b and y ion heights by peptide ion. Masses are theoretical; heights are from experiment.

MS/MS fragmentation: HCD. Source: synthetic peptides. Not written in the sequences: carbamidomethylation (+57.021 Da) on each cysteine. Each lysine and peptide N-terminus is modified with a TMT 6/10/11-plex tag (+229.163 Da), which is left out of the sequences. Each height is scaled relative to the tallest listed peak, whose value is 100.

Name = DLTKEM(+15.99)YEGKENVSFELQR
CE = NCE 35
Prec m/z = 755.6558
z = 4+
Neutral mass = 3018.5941
质荷比        相对强度       归属
--------------------------------
1121.559   2          y9
992.516    4          y8
914.476    3          y13^2
906.482    1          b17^3
878.473    2          y7
868.787    2          b16^3
832.944    1          y12^2
779.405    6          y6
776.750    1          b14^3
768.423    6          y11^2
739.912    100        y10^2
714.717    2          b12^3
692.373    3          y5
596.836    1          b6^2
559.329    3          b3
545.304    2          y4
523.318    11         b5^2
458.797    5          b4^2
458.281    5          b2
416.262    13         y3
345.197    18         b1
303.178    3          y2
175.119    29         y1

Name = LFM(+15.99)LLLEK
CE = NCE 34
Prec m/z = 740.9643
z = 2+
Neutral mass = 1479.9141
质荷比        相对强度       归属
--------------------------------
1138.674   16         y7
1105.653   13         b7
991.606    9          y6
976.610    13         b6
863.526    21         b5
844.570    39         y5
750.442    19         b4
731.486    51         y4
637.358    22         b3
618.402    68         y3
505.318    55         y2
490.323    58         b2
376.276    71         y1
343.254    100        b1

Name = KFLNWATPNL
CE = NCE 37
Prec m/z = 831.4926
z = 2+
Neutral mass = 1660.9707
质荷比        相对强度       归属
--------------------------------
1319.788   9          b7
1218.740   23         b6
1147.703   22         b5
961.624    41         b4
847.581    14         b3
765.945    1          b9^2
734.497    17         b2
660.397    33         b7^2
609.874    95         b6^2
587.428    33         b1
574.355    100        b5^2
444.245    15         y4
343.198    100        y3
246.145    46         y2
132.102    3          y1

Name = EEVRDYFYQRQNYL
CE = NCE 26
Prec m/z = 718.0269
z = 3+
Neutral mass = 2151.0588
质荷比        相对强度       归属
--------------------------------
1409.648   4          y10
1294.621   17         y9
897.434    6          y13^2
832.913    100        y12^2
821.426    7          y6
808.407    12         b10^2
730.356    16         b9^2
693.368    5          y5
666.327    19         b8^2
584.795    14         b7^2
511.261    10         b6^2
488.255    82         b2
429.730    58         b5^2
372.216    17         b4^2
359.213    7          b1
295.165    6          y2
132.102    5          y1

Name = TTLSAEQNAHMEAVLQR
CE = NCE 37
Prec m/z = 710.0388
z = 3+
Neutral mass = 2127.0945
质荷比        相对强度       归属
--------------------------------
1583.760   2          y14
1425.690   3          y12
1296.648   4          y11
1168.589   12         y10
1145.600   30         b9
1074.563   28         b8
1054.546   15         y9
983.509    53         y8
977.499    7          b16^2
960.520    26         b7
899.449    2          y16^2
856.927    6          b14^2
846.450    100        y7
832.461    58         b6
807.393    14         b13^2
792.383    2          y14^2
771.875    15         b12^2
715.410    66         y6
707.353    8          b11^2
703.419    58         b5
648.828    2          y11^2
641.833    18         b10^2
632.382    45         b4
586.367    39         y5
584.798    2          y10^2
545.350    29         b3
527.777    4          y9^2
515.330    12         y4
492.258    27         y8^2
432.266    16         b2
416.262    13         y3
331.218    9          b1
303.178    11         y2
175.119    50         y1

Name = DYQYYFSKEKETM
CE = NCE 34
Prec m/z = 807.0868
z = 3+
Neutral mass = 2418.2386
质荷比        相对强度       归属
--------------------------------
1620.871   1          y9
1310.739   5          y7
1223.707   3          y6
1196.546   3          b7
1109.514   8          b6
1038.032   6          y12^2
1020.556   2          b10^2
962.446    16         b5
956.500    3          y11^2
892.471    7          y10^2
866.449    9          y5
841.927    8          b9^2
810.939    6          y9^2
799.382    30         b4
777.406    5          b8^2
737.406    17         y4
729.407    7          y8^2
655.873    8          y7^2
636.319    47         b3
612.357    3          y6^2
508.260    26         b2
345.197    100        b1
251.106    4          y2
150.058    2          y1

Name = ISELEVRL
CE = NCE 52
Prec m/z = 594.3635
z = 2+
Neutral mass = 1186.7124
质荷比        相对强度       归属
--------------------------------
845.473    5          y7
801.456    12         b5
672.413    28         b4
629.398    4          y5
559.329    100        b3
516.314    15         y4
430.286    32         b2
387.271    25         y3
343.254    32         b1
288.203    8          y2
132.102    2          y1

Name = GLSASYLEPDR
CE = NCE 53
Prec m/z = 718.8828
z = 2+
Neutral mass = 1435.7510
质荷比        相对强度       归属
--------------------------------
808.440    4          b6
645.377    38         b5
629.325    1          y5
558.345    38         b4
487.308    40         b3
400.276    28         b2
387.199    28         y3
290.146    5          y2
287.192    46         b1
175.119    100        y1